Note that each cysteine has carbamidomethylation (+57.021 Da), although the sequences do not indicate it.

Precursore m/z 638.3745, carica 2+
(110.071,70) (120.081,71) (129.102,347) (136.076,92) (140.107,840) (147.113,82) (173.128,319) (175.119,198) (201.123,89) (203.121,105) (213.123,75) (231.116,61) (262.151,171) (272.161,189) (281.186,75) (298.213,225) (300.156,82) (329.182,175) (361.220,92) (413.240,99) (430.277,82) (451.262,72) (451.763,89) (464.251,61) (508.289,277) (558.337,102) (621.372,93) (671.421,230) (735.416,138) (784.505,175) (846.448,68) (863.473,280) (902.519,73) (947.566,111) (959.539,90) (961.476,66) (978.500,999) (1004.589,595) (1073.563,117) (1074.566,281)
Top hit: SK(prop)GYILQAK(prop)R, good
Modified residues: propionylation on K2 and propionylation on K9; Formula: C58H98N16O16; Calculated mass: 1274.7347 Da; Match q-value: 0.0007; From protein: Glutamate--cysteine ligase regulatory subunit (GCLM, P48507); Organism: Homo sapiens; Neutral mass: 1274.734 Da
Assignments:
ion	m/z
y8	1004.589
y5	671.421
y1	175.119
b2	272.161
b3	329.182
y6	784.505
y7	947.566
y4	558.337
Y immonium	136.076
y3	430.277

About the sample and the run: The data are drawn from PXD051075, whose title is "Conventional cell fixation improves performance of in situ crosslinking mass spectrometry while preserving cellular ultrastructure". Species listed for the study: Escherichia coli and Homo sapiens. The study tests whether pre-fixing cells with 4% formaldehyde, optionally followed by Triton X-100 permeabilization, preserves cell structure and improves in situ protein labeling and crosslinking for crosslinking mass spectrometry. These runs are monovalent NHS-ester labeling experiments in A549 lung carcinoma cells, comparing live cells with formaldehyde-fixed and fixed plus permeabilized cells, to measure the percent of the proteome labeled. Recorded for this sample: strain: A549; material: cells; treatment: no fixation; dose: 1 mM labeling reagent; time: 30 min labeling; medium: Ham's F-12K with 10% FBS. Enzyme used for proteolysis: trypsin. Recorded with HCD fragmentation (instrument: Orbitrap Eclipse).